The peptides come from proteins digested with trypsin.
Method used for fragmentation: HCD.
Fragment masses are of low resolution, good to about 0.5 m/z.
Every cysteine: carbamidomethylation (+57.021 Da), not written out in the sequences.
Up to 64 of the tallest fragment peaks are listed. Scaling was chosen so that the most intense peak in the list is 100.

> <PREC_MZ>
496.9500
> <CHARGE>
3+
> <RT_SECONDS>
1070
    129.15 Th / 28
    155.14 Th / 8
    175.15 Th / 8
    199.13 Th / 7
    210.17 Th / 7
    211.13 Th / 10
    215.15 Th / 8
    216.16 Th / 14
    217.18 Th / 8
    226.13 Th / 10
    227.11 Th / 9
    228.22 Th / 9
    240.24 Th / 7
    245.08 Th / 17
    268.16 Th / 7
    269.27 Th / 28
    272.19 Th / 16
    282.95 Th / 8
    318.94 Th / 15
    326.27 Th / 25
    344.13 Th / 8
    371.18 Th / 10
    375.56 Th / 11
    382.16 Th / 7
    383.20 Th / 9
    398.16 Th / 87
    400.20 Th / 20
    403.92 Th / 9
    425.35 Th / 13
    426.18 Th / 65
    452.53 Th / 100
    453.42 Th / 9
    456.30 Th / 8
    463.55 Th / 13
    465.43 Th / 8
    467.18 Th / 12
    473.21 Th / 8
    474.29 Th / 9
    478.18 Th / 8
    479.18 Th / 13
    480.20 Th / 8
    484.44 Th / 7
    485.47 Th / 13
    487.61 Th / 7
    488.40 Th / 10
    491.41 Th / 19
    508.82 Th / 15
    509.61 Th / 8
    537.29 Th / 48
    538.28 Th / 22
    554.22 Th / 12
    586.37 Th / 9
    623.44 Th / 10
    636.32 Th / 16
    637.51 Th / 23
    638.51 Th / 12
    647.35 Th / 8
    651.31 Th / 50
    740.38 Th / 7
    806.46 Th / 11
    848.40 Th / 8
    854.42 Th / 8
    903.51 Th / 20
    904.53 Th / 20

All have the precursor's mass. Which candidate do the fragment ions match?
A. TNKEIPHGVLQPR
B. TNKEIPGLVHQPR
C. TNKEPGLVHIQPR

B, that is, TNKEIPGLVHQPR. Matched b and y ions by option: 14 for A, 20 for B and 12 for C.

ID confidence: firm
What each peak is:
175.15 y1
199.13 b2-NH3
216.16 b2
269.27 y4²⁺
272.19 y2
326.27 b3-H2O
344.13 b3
371.18 b7²⁺
375.56 y6²⁺
383.20 y3-NH3
400.20 y3
403.92 y7²⁺
452.53 y8²⁺
456.30 b4-NH3
463.55 y12³⁺
473.21 b4
508.82 y9²⁺
537.29 y4
538.28 y4+i
586.37 b5
636.32 y5
637.51 y11²⁺
740.38 b7
806.46 y7
903.51 y8